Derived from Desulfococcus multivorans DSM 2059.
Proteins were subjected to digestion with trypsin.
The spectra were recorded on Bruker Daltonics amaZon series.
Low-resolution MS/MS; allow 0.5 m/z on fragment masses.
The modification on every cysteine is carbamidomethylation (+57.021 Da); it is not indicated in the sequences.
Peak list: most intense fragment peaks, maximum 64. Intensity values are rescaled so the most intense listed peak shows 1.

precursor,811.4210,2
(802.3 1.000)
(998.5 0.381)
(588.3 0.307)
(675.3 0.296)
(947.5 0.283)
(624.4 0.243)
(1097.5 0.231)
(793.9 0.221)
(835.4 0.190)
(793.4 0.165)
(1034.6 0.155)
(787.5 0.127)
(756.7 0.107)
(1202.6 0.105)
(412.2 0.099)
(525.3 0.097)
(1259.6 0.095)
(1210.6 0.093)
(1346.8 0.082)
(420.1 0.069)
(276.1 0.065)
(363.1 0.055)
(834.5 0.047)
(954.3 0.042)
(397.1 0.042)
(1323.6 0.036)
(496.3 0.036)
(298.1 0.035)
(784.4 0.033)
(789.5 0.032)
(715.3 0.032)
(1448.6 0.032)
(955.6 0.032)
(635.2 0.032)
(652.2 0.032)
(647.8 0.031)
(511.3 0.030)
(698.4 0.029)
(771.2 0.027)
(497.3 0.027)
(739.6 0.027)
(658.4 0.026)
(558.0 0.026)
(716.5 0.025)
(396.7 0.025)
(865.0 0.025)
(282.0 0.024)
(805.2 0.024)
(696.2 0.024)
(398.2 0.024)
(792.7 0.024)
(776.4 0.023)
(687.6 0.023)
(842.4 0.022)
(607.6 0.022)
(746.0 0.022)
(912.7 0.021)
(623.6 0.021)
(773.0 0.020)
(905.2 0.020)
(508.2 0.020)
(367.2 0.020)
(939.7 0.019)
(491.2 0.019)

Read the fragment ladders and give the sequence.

Precursor m/z 811.4210 at 2+ works out to 1620.827 Da neutral mass.

The y series is read from the C-terminus and starts from water plus a proton (19.018):
y2 276.1: +257.1 = a gap that fits A + W, or C(+57.02) + P, or E + K/Q, or R + T (order open)
y3 363.1: +87.0 = S
y? 491.2: +128.1 = a gap that fits K/Q, or A + G (order open)
y? 588.3: +97.1 = P
y? 675.3: +87.0 = S
y? 835.4: +160.1 = C(+57.02)
y? 998.5: +163.1 = Y
y? 1097.5: +99.0 = V
y? 1210.6: +113.1 = L/I
y? 1323.6: +113.0 = L/I
How far from the last y ion to MH+? 298.2 = a stretch of undetermined residues

b ions read from the N-terminal end; the starting point is a proton (1.007):
b? 412.2: +411.2 = a stretch of undetermined residues
b? 525.3: +113.1 = L/I
b? 624.4: +99.1 = V
b? 787.5: +163.1 = Y
b? 947.5: +160.0 = C(+57.02)
b? 1034.6: +87.1 = S
b? 1202.6: +168.0 = a gap that fits A + P (order open)
b? 1259.6: +57.0 = G
b? 1346.8: +87.2 = S
Last b ion to whole peptide (MH+, less water): 257.0 = a gap that fits A + W, or C(+57.02) + P, or E + K/Q, or R + T (order open)

Joining the ladders at b 1202.6 and y 491.2: 71.0 = A

So far the sequence reads [gap 298.2]LLVYCSPAGS[gap 257.1], with masses in place of the unread parts. L = Leu or Ile.

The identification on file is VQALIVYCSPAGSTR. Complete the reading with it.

- VQA: calculated 298.164, observed 298.2
- TR: calculated 257.149, observed 257.1
Total: 1620.829 Da calculated, 1620.827 Da from the precursor.

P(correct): 0.99
Fragment ions: 802.3 p-H2O 2+, 998.5 y9, 588.3 y6, 675.3 y7, 947.5 b8, 624.4 b6, 1097.5 y10, 835.4 y8, 1034.6 b9, 787.5 b7, 1202.6 b11, 412.2 b4, 525.3 b5, 1259.6 b12, 1210.6 y11, 1346.8 b13, 276.1 y2, 363.1 y3, 1323.6 y12, 282.0 b3-NH3, 491.2 y5